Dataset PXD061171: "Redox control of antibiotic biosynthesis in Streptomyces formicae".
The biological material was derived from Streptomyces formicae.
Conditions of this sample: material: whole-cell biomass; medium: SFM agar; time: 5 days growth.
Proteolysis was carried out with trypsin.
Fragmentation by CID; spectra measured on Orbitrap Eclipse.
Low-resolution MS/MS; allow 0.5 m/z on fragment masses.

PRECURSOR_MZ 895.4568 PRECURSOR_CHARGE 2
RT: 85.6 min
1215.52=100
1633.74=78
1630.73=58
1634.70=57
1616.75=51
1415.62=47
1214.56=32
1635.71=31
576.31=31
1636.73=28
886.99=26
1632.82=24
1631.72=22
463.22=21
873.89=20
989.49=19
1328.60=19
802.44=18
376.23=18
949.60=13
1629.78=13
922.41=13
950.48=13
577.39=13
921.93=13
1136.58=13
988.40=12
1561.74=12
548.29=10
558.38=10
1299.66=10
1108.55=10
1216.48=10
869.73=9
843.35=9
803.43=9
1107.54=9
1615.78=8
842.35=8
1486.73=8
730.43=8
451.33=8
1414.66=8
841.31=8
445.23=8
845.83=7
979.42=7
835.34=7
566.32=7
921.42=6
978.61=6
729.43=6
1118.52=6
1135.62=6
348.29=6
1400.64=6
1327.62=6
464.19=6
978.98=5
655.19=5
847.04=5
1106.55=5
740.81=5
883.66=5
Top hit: [TMTpro]-ASLPEFWYTTDR [0.99]
PTMs: a TMTpro tag on the N-terminus; Precursor error: -0.9 ppm; Explained intensity: 24%; Source protein: ATP-dependent helicase DinG (KY5_5930, A0A291QHB8); Organism: Streptomyces formicae; Observed mass: 1788.899 Da
Peak annotations:
1215.52=100 <none>
1633.74=78 <none>
1630.73=58 <none>
1634.70=57 <none>
1616.75=51 <none>
1415.62=47 <none>
1214.56=32 <y9>
1635.71=31 <none>
576.31=31 <b3>
1636.73=28 <none>
886.99=26 <none>
1632.82=24 <none>
1631.72=22 <none>
463.22=21 <b2>
873.89=20 <none>
989.49=19 <none>
1328.60=19 <none>
802.44=18 <b5>
376.23=18 <b1>
949.60=13 <b6>
1629.78=13 <none>
922.41=13 <none>
950.48=13 <none>
577.39=13 <b3 13C>
921.93=13 <none>
1136.58=13 <none>
988.40=12 <y7>
1561.74=12 <none>
548.29=10 <a3>
558.38=10 <b3-H2O>
1299.66=10 <none>
1108.55=10 <none>
1216.48=10 <none>
869.73=9 <none>
843.35=9 <none>
803.43=9 <b5 13C>
1107.54=9 <none>
1615.78=8 <b11>
842.35=8 <none>
1486.73=8 <none>
730.43=8 <none>
451.33=8 <none>
1414.66=8 <y11>
841.31=8 <y6>
445.23=8 <b2-H2O>
845.83=7 <none>
979.42=7 <none>
835.34=7 <none>
566.32=7 <none>
921.42=6 <none>
978.61=6 <none>
729.43=6 <none>
1118.52=6 <b7-NH3>
1135.62=6 <b7>
348.29=6 <a1>
1400.64=6 <none>
1327.62=6 <y10>
464.19=6 <b2 13C>
978.98=5 <none>
655.19=5 <y5>
847.04=5 <none>
1106.55=5 <none>
740.81=5 <none>
883.66=5 <none>